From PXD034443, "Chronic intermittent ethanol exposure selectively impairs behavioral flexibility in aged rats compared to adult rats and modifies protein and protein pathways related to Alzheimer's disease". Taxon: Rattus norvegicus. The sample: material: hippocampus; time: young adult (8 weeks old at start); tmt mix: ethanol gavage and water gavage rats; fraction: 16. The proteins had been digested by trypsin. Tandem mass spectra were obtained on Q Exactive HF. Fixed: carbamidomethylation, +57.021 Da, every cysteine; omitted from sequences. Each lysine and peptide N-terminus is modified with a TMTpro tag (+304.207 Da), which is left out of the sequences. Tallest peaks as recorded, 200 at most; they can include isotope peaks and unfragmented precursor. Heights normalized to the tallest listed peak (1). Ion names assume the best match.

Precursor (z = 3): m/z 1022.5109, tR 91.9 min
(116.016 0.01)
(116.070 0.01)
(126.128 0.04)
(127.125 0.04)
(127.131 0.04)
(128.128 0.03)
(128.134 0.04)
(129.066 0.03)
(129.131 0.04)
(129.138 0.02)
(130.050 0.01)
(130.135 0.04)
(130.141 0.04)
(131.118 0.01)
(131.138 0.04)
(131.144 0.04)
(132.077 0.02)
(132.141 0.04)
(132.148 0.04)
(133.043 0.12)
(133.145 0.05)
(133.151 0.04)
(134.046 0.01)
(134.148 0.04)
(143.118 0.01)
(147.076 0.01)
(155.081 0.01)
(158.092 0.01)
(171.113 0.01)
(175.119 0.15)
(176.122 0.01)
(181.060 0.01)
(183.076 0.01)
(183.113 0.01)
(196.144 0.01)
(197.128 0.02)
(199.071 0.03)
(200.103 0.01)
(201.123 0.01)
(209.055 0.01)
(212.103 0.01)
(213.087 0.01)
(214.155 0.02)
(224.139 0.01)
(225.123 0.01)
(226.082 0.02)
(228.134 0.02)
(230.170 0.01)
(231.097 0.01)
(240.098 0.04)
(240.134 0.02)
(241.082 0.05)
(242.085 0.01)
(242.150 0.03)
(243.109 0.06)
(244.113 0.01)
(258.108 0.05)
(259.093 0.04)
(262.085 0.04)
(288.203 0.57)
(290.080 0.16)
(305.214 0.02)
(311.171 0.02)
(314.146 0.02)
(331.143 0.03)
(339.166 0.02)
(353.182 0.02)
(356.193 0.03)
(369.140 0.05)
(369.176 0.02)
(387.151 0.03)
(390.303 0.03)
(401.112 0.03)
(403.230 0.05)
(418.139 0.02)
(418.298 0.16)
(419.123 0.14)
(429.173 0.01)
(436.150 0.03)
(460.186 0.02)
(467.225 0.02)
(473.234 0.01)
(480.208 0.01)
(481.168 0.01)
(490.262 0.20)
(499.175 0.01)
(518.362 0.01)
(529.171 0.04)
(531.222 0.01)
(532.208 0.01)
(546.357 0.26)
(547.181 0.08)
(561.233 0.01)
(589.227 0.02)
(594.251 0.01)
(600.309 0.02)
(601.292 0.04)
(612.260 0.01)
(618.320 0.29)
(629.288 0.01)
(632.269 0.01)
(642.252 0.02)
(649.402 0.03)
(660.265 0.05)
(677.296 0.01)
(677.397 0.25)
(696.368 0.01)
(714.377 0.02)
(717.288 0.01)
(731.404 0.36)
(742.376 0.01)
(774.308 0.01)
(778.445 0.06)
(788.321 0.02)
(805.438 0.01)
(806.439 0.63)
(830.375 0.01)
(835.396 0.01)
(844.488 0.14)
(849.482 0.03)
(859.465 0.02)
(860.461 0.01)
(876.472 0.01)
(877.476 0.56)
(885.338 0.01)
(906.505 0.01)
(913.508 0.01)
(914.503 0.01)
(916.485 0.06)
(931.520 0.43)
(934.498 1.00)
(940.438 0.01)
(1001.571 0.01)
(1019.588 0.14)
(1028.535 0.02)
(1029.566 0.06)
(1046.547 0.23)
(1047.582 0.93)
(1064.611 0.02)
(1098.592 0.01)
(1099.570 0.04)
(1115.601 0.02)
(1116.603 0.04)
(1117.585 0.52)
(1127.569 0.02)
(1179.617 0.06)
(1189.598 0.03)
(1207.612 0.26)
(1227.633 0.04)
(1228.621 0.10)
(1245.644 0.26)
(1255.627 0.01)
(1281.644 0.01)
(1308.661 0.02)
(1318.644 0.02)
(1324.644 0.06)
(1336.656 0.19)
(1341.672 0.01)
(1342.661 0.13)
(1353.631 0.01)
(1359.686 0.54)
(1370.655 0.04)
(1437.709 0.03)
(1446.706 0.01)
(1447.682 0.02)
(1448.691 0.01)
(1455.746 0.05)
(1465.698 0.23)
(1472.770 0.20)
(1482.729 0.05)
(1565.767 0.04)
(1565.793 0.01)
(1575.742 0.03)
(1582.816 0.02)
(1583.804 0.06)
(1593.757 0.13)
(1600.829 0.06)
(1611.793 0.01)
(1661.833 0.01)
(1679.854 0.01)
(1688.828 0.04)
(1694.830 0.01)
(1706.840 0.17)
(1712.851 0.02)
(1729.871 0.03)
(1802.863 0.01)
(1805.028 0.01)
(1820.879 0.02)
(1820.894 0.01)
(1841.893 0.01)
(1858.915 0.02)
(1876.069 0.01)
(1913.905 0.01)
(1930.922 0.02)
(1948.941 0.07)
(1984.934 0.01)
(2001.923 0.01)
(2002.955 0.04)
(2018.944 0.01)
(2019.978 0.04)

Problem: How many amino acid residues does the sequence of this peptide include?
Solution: Residue count: 24.

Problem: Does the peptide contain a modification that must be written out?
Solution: No, nothing to report.

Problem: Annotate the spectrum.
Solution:
reporter ion: 126.128
reporter ion: 127.125
reporter ion: 127.131
reporter ion: 128.128
reporter ion: 128.134
AG internal: 129.066
reporter ion: 129.131
reporter ion: 129.138
reporter ion: 130.135
reporter ion: 130.141
reporter ion: 131.138
reporter ion: 131.144
reporter ion: 132.141
reporter ion: 132.148
immonium C(cam): 133.043
reporter ion: 133.145
reporter ion: 133.151
immonium C(cam) isotope: 134.046
reporter ion: 134.148
GL-CO internal: 143.118
y1-NH3: 158.092
GL internal: 171.113
y1: 175.119
y1 isotope: 176.122
SL-H2O internal: 183.113
QA internal: 200.103
SL internal: 201.123
QL-CO internal: 214.155
LN internal: 228.134
EE-CO internal: 231.097
EQ-H2O internal: 240.098
EE-H2O internal: 241.082
EE-H2O internal isotope: 242.085
QL internal: 242.150
NQ internal: 243.109
NQ internal isotope: 244.113
EQ internal: 258.108
EE internal: 259.093
CE-CO internal: 262.085
y2: 288.203
CE internal: 290.080
whole tag: 305.214
NQA internal: 314.146
GLC internal: 331.143
QLN internal: 356.193
EEQ-H2O internal: 369.140
EEQ internal: 387.151
a1: 390.303
CEE-H2O internal: 401.112
y3: 403.230
b1: 418.298
CEE internal: 419.123
NQAD internal: 429.173
QMEA internal: 460.186
y4-NH3: 473.234
y4: 490.262
a2: 518.362
LCEE internal: 532.208
b2: 546.357
CEEQ internal: 547.181
y5-H2O: 600.309
y5-NH3: 601.292
y5: 618.320
a3: 649.402
b3: 677.397
y6-NH3: 714.377
y6: 731.404
a4: 778.445
b4: 806.439
y7: 844.488
a5: 849.482
b5-H2O: 859.465
b5-H2O isotope: 860.461
b5: 877.476
a6: 906.505
y8-H2O: 913.508
b6-H2O: 916.485
y8: 931.520
b6: 934.498
a7: 1019.588
y9-H2O: 1028.535
b7-H2O: 1029.566
y9: 1046.547
b7: 1047.582
y10-H2O: 1099.570
y10: 1117.585
a8: 1179.617
b8-H2O: 1189.598
b8: 1207.612
y11-H2O: 1227.633
y11-NH3: 1228.621
y11: 1245.644
a9: 1308.661
b9-H2O: 1318.644
b9: 1336.656
y12-H2O: 1341.672
y12-NH3: 1342.661
y12: 1359.686
a10: 1437.709
b10-H2O: 1447.682
b10-H2O isotope: 1448.691
y13-NH3: 1455.746
b10: 1465.698
y13: 1472.770
a11: 1565.767
b11-H2O: 1575.742
y14-H2O: 1582.816
y14-NH3: 1583.804
b11: 1593.757
y14: 1600.829
b12-H2O: 1688.828
b12: 1706.840
y15-NH3: 1712.851
y15: 1729.871
b13-H2O: 1802.863
b13: 1820.879
y16-NH3: 1841.893
y16: 1858.915
b14-H2O: 1930.922
b14: 1948.941
y17-NH3: 2001.923
b15-NH3: 2002.955
y17: 2018.944
b15: 2019.978

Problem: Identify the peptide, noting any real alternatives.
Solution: LQMEAGLCEEQLNQADSLLQSDIR
ID confidence: very strong, 99%

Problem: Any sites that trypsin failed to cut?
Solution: No site was missed.

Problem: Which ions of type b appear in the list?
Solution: b1, b2, b3, b4, b5, b6, b7, b8, b9, b10, b11, b12, b13, b14 and b15.